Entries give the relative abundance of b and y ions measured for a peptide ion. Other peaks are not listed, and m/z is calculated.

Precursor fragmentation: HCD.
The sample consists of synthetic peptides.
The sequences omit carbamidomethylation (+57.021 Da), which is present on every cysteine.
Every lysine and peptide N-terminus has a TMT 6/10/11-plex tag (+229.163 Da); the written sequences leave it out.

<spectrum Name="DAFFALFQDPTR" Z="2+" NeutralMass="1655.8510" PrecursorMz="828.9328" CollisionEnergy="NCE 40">
<x>175.12 276.17 345.20 373.22 416.23 488.25 563.30 710.37 763.37 781.41 876.46 894.49 1041.56</x>
<abundance>30 2 26 100 19 1 19 15 1 16 1 6 1</abundance>
<annotation>"y1" "y2" "b1" "y3" "b2" "y4" "b3" "b4" "y6" "b5" "y7" "b6" "b7"</annotation>
</spectrum>

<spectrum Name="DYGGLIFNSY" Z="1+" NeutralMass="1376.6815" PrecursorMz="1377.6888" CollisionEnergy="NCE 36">
<x>269.11 345.20 508.26 565.28 622.30 735.39 848.47 995.54 1109.58</x>
<abundance>1 38 14 22 100 90 29 7 5</abundance>
<annotation>"y2" "b1" "b2" "b3" "b4" "b5" "b6" "b7" "b8"</annotation>
</spectrum>

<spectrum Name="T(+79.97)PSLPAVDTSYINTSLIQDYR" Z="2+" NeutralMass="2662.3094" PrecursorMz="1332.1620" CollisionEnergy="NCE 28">
<x>175.12 338.18 411.18 453.21 581.27 595.27 694.35 708.35 807.44 876.44 894.47 975.51 995.52 1090.54 1109.56 1222.64 1385.71 1472.74 1573.79 1688.81 1787.88 1955.97</x>
<abundance>3 35 100 3 5 3 3 18 2 3 2 5 2 9 4 3 1 2 9 2 1 8</abundance>
<annotation>"y1" "y2" "b1" "y3" "y4" "b3" "y5" "b4" "y6" "b6" "y7" "b7" "y8" "b8" "y9" "y10" "y11" "y12" "y13" "y14" "y15" "y17"</annotation>
</spectrum>

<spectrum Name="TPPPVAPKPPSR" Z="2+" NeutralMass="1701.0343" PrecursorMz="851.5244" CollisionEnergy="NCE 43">
<x>175.12 331.22 455.79 456.26 491.31 540.84 589.37 637.89 686.42 910.57 981.60 1080.67 1177.73 1274.78 1371.83</x>
<abundance>19 100 15 59 15 5 75 88 15 65 37 12 72 46 71</abundance>
<annotation>"y1" "b1" "y6++" "y4" "y7++" "y8++" "y9++" "y10++" "y11++" "y6" "y7" "y8" "y9" "y10" "y11"</annotation>
</spectrum>

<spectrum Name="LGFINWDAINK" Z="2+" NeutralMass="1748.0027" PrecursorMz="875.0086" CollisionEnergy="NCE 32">
<x>343.25 376.28 400.28 490.32 547.34 603.40 660.43 674.44 774.47 789.47 960.55 975.55 1075.58 1089.59 1146.61 1202.67 1259.70 1349.74 1373.74 1406.76</x>
<abundance>49 37 28 58 63 21 45 100 36 35 15 25 67 41 21 17 18 6 10 25</abundance>
<annotation>"b1" "y1" "b2" "y2" "b3" "y3" "b4" "y4" "b5" "y5" "b6" "y6" "b7" "y7" "b8" "y8" "b9" "y9" "b10" "y10"</annotation>
</spectrum>

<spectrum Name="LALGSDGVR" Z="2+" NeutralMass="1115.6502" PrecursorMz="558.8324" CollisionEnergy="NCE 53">
<x>175.12 274.19 331.21 343.25 414.29 446.24 527.38 584.40 590.29 671.43 703.37 774.41 786.46</x>
<abundance>100 4 87 56 57 2 14 11 2 2 1 2 7</abundance>
<annotation>"y1" "y2" "y3" "b1" "b2" "y4" "b3" "b4" "y6" "b5" "y7" "y8" "b6"</annotation>
</spectrum>